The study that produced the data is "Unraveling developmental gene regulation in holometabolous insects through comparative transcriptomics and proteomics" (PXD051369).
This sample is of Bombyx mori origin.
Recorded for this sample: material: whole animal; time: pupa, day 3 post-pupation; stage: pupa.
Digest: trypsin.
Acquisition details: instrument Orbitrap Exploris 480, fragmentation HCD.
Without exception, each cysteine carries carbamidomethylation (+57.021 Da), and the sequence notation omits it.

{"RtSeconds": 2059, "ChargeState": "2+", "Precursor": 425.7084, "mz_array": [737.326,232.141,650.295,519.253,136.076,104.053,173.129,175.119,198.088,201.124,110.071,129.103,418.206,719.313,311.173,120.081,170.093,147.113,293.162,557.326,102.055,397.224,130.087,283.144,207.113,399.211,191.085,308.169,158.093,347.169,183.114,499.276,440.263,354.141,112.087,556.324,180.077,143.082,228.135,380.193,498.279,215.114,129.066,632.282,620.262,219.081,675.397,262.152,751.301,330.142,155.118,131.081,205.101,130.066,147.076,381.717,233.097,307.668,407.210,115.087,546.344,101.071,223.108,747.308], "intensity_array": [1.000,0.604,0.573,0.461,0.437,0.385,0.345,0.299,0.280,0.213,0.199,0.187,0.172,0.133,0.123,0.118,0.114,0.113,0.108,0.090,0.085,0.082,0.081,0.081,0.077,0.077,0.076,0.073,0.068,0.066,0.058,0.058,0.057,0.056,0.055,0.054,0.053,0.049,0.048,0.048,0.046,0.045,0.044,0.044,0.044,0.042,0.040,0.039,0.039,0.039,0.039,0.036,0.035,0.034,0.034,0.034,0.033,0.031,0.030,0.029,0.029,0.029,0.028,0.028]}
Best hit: ISMTADGR
Posterior probability: 99%
Modified residues: none | Formula: C33H59N11O13S | Mass error: +0.9 ppm | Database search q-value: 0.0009 | Measured neutral mass: 849.402 Da | Stretches of unproven order: none
Fragment matches: 104.053: M immonium, 112.087: R-NH3 immonium, 158.093: y1-NH3, 173.129: a2, 175.119: y1, 183.114: b2-H2O, 191.085: SM-CO internal, 201.124: b2, 205.101: MT-CO internal, 215.114: y2-NH3, 219.081: SM internal, 232.141: y2, 233.097: MT internal, 330.142: y3-NH3, 347.169: y3, 418.206: y4, 519.253: y5, 632.282: y6-H2O, 650.295: y6, 719.313: y7-H2O, 737.326: y7